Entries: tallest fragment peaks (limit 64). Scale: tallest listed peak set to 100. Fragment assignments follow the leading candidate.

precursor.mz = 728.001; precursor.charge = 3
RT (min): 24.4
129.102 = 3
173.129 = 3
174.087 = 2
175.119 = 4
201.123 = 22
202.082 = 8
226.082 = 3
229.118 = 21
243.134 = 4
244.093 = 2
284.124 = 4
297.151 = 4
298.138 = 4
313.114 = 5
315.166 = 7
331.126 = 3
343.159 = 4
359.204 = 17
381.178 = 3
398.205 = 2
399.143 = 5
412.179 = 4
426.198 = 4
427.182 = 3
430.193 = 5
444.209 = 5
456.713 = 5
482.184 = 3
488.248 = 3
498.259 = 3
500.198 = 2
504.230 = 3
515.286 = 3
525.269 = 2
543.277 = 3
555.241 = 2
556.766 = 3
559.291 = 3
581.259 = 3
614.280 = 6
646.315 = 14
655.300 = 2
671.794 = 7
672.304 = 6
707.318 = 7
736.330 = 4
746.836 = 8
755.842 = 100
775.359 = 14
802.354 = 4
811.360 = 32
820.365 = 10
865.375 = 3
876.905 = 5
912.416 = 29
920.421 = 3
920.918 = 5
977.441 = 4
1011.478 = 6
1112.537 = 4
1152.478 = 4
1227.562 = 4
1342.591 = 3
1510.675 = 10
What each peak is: 175.119 = y1, 359.204 = y3, 488.248 = y4, 559.291 = y5, 646.315 = y6, 775.359 = y7, 912.416 = y8, 456.713 = y8++, 1011.478 = y9, 1112.537 = y10, 556.766 = y10++, 1227.562 = y11, 614.280 = y11++, 1342.591 = y12, 671.794 = y12++, 707.318 = y13++, 1510.675 = y14, 755.842 = y14++, 820.365 = y15++, 876.905 = y16++, 920.421 = y17++, 977.441 = y18++, 229.118 = b2, 343.159 = b3, 430.193 = b4, 543.277 = b5, 746.836 = y14-H2O++, 811.360 = y15-H2O++, 412.179 = b4-H2O, 525.269 = b5-H2O, 655.300 = b6-NH3, 201.123 = a2, 315.166 = a3, 515.286 = a5, 174.087 = internal NS-CO, 202.082 = internal NS, 226.082 = internal EN-H2O, 243.134 = internal LE, 244.093 = internal EN, 284.124 = internal PAD, 298.138 = internal EPA, 313.114 = internal ENS-H2O, 331.126 = internal ENS, 444.209 = internal ENSL, 500.198 = internal PADDT, 920.918 = y17++ iso1
Suggested sequence: VENSLEPADDTVHESAEPSR, 99%
Modified residues: none; Formula: C89H140N26O38; Calculated monoisotopic mass: 2180.9822 Da; Explained intensity: 87%; Bonds covered: 17 of 19; Stretches of unproven order: V1-E2, P18-S19

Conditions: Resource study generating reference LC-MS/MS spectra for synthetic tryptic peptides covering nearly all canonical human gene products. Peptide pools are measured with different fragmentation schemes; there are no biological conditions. Conditions of this sample: run type: standard. Fragmentation was done with HCD. Material: synthetic peptides.